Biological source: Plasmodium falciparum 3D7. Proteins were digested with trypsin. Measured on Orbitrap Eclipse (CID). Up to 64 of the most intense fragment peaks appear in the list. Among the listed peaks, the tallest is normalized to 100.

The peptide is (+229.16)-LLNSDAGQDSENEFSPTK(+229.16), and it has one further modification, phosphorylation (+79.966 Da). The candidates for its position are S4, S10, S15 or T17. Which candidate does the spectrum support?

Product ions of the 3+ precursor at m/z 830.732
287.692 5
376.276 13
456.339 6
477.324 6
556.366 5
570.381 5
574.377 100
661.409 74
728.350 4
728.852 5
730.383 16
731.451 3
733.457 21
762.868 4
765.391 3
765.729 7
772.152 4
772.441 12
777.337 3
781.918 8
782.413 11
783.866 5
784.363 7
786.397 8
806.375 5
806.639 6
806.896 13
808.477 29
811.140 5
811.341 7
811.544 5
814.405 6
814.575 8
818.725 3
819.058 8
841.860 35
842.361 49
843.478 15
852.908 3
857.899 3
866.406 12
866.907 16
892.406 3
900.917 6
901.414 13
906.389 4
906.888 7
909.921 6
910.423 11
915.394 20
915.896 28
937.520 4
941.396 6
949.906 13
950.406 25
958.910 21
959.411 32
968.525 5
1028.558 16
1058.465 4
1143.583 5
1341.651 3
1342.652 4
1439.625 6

Result: site S10, (+229.16)-LLNSDAGQDS(+79.97)ENEFSPTK(+229.16). Evidence: y4 at 661.409, y5 at 808.477 and b11 at 1439.625. Fits S10. Does not fit S15. A modification at S10 accounts for b5 at 772.441, b6 at 843.478 and b8 at 1028.558, whereas one at S4 does not. y3 at 574.377, y4 at 661.409 and y5 at 808.477 will fit S10 but will not fit T17.

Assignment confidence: 99%
Peak assignments:
287.692	y3 2+
376.276	y1
456.339	b2
477.324	y2
556.366	y3-H2O
570.381	b3
574.377	y3
661.409	y4
772.441	b5
808.477	y5
843.478	b6
937.520	y6
1028.558	b8
1143.583	b9
1341.651	b11-H3PO4
1342.652	b11-H3PO4 iso1
1439.625	b11